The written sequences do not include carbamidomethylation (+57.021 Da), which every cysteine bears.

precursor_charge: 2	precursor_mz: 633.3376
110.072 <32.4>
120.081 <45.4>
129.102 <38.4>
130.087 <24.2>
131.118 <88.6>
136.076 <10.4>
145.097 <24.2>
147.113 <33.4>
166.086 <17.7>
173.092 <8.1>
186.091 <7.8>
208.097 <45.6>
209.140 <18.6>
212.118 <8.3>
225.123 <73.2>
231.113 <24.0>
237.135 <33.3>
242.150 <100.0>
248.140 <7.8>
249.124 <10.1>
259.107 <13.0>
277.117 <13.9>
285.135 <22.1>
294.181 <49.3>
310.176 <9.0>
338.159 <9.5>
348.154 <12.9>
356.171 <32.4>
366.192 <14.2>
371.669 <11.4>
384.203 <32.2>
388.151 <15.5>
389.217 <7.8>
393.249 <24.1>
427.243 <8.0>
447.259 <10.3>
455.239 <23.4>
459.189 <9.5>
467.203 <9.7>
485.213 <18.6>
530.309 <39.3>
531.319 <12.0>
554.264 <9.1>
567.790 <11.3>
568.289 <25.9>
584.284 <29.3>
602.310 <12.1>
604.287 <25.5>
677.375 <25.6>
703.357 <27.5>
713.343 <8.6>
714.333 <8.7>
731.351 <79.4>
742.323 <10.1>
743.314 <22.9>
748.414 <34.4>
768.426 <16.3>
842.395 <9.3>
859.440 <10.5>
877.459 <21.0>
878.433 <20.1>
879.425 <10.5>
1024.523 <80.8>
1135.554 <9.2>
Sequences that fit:
  IQFEAFHVFK (confidence 0.99)
Modified residues: none | Theoretical neutral mass: 1264.6604 Da | Precursor error: +0.2 ppm | Share of listed intensity explained: 57% | Order not shown by the fragments: I1-Q2
Assigned peaks: 110.072 [imm(H)] | 120.081 [imm(F)] | 129.102 [y1-H2O] | 130.087 [y1-NH3] | 147.113 [y1] | 209.140 [HV-CO internal] | 225.123 [b2-NH3] | 237.135 [HV internal] | 242.150 [b2] | 249.124 [FE-CO internal] | 259.107 [FE-H2O internal] | 277.117 [FE internal] | 285.135 [FH internal] | 294.181 [y2] | 348.154 [FEA internal] | 356.171 [AFH internal] | 384.203 [FHV internal] | 389.217 [b3] | 393.249 [y3] | 455.239 [AFHV internal] | 485.213 [EAFH internal] | 530.309 [y4] | 567.790 [y9-H2O²⁺] | 677.375 [y5] | 748.414 [y6] | 859.440 [y7-H2O] | 877.459 [y7] | 1024.523 [y8] | 1135.554 [y9-NH3]

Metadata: Sample species: Homo sapiens. The fragments were produced by HCD.